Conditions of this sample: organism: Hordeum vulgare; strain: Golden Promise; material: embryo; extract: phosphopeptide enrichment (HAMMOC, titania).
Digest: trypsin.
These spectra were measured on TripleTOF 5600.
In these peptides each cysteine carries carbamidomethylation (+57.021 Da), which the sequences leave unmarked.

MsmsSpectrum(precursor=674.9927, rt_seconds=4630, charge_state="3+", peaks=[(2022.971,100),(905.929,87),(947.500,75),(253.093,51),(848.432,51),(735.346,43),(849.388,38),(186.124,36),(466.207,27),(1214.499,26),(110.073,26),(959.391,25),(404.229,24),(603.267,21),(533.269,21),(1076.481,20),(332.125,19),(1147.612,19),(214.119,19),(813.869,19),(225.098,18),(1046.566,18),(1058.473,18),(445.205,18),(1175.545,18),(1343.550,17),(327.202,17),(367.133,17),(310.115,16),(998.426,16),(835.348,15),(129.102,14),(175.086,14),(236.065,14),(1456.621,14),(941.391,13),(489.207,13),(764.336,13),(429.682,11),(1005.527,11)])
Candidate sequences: {"DHGGVHDGTTVVLW(+15.99)EWAK": 0.90}
Molecular formula: C91H131N25O28
Matched intensity: 67%
Cleavages seen: 12 of 17
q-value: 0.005
Neutral mass: 2021.956 Da
Fragment ions: 110.073 is imm. H | 129.102 is y1-18 | 214.119 is int GGV | 225.098 is a2 | 253.093 is b2 | 310.115 is b3 | 332.125 is int W(+15.99)E | 367.133 is b4 | 404.229 is y3 | 429.682 is b9-18(2+) | 445.205 is int LW(+15.99)E | 466.207 is b5 | 489.207 is b10(2+) | 533.269 is y4 | 603.267 is b6 | 735.346 is y5 | 848.432 is y6 | 947.500 is y7 | 959.391 is b10-18 | 1046.566 is y8 | 1058.473 is b11-18 | 1076.481 is b11 | 1147.612 is y9 | 1175.545 is b12 | 2022.971 is precursor